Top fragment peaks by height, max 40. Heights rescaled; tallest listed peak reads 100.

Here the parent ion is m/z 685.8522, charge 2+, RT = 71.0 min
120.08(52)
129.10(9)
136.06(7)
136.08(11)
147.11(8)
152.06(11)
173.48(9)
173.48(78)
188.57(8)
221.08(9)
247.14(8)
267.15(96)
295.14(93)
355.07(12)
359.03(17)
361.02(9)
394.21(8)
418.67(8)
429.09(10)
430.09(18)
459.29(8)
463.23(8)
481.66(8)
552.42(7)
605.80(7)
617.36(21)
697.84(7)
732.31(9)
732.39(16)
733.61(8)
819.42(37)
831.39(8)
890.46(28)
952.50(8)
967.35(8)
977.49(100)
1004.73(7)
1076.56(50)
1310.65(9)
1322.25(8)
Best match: FFVSASDGTNVVK (very high, 99%)
Modified residues: none
Formula: C62H95N15O20
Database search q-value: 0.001
Order not shown by the fragments: G8-T9, N10-V12
Annotation: 120.08 -> immonium F, 129.10 -> y1-H2O, 147.11 -> y1, 247.14 -> internal-FV, 267.15 -> a2, 295.14 -> b2, 394.21 -> b3, 459.29 -> y4, 463.23 -> b4-H2O, 617.36 -> y6, 732.39 -> y7, 819.42 -> y8, 890.46 -> y9, 977.49 -> y10, 1076.56 -> y11

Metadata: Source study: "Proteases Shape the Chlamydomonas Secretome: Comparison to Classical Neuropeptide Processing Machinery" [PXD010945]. In terms of species, the sample is from Chlamydomonas reinhardtii. Sample details: material: soluble secretome of mating gametes; extract: SDS-PAGE gel slice, tryptic digest. Cleaved with trypsin. Measured on Orbitrap Fusion (HCD).